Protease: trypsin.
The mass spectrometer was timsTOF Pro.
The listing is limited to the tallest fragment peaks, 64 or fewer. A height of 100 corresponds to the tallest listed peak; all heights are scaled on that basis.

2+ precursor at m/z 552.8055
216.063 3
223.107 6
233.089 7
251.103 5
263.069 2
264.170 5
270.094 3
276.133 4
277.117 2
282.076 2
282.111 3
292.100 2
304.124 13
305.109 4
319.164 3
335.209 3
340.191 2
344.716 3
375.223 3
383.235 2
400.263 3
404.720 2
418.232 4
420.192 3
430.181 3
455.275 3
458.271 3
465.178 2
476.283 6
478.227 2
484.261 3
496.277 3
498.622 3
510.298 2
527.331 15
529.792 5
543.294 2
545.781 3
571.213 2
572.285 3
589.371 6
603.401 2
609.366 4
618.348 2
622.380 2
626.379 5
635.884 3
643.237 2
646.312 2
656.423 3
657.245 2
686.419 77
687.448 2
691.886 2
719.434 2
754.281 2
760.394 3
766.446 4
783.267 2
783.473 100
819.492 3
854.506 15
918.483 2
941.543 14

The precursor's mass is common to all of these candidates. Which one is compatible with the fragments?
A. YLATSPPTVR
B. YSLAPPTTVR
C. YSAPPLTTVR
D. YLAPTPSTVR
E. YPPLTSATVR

Which one? C, YSAPPLTTVR. Matched b and y ion counts: 1 for A, 4 for B, 7 for C, 1 for D and 1 for E.

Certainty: very strong, 99%
Peak assignments:
- y7, 783.473
- y6, 686.419
- y8, 854.506
- y9, 941.543
- b2-H2O, 233.089
- a2, 223.107
- y5, 589.371
- y4, 476.283
- b2, 251.103
- y7-NH3, 766.446
- y4-H2O, 458.271
- y7-H2O++, 383.235